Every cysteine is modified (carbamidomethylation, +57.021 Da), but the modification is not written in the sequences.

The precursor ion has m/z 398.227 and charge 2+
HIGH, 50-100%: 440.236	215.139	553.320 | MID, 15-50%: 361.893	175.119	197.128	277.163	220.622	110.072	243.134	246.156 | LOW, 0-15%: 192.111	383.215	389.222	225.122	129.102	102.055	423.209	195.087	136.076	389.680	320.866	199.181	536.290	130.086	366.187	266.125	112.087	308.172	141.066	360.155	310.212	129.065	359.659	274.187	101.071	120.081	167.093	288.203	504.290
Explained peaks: 440.236 -> y4; 215.139 -> a2; 553.320 -> y5; 175.119 -> y1; 277.163 -> y5 2+; 220.622 -> y4 2+; 110.072 -> imm. H; 243.134 -> b2; 246.156 -> y2; 383.215 -> y3; 389.222 -> prec-H2O 2+; 225.122 -> b2-H2O; 102.055 -> a1; 423.209 -> y4-NH3; 195.087 -> internal GH; 536.290 -> y5-NH3; 366.187 -> y3-NH3; 266.125 -> internal GHA; 112.087 -> imm. R-NH3; 308.172 -> internal IGH; 167.093 -> internal GH-CO
Peptide call: ELIGHAR (confidence 99%)
Mods: none
Source protein: Coronin-2A (Coro2a, Q8C0P5)
Protein positions: 127-133
Taxon: Mus musculus
Order taken from the database: E1-L2

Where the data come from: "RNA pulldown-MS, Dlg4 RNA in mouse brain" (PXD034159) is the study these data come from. The sample derives from Mus musculus. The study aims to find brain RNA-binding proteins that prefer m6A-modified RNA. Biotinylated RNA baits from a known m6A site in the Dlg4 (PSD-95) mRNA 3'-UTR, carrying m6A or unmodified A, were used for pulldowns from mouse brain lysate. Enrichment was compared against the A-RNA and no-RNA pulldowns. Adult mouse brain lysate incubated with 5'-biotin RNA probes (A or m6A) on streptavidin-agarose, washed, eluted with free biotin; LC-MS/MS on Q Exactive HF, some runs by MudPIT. Sample conditions: material: brain lysate; extract: RNA pulldown eluate (biotin elution). Peptides were generated by digestion with trypsin. MS used: Q Exactive HF.